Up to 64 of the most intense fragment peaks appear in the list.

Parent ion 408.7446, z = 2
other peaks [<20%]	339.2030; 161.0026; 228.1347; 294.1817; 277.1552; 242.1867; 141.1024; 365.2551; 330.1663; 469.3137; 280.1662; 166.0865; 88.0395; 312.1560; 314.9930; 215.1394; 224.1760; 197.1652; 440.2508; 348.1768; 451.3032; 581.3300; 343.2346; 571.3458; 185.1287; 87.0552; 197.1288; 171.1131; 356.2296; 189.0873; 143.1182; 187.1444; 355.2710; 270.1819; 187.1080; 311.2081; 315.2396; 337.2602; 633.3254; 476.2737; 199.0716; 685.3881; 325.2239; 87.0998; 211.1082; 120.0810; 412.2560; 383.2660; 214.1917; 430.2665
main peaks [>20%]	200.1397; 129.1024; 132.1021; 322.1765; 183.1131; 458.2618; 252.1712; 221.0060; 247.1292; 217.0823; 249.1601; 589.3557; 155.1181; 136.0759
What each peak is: y_1 at 132.1021, y_2 at 247.1292, y_3 at 348.1768, y_5 at 589.3557, b_2 at 228.1347, b_3 at 356.2296, b_4 at 469.3137, b_6 at 685.3881, y_3-H2O at 330.1663, y_5-H2O at 571.3458, b_2-NH3 at 211.1082, b_3-NH3 at 339.2030, b_4-H2O at 451.3032, a_1 at 87.0552, a_2 at 200.1397, int(KIT-H2O) at 325.2239, int(KIT) at 343.2346, int(IKI) at 355.2710, int(KITD) at 458.2618, imm. D at 88.0395
ID: NIKITDL
Reliability: secure
Elemental formula: C36H65N9O12
Calculated monoisotopic mass: 815.4753 Da
Explained intensity: 41%
Measured neutral mass: 815.475 Da
Order not shown by the fragments: N1-I2

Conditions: In terms of species, the sample is from Caenorhabditis elegans. The proteins had been digested by chymotrypsin.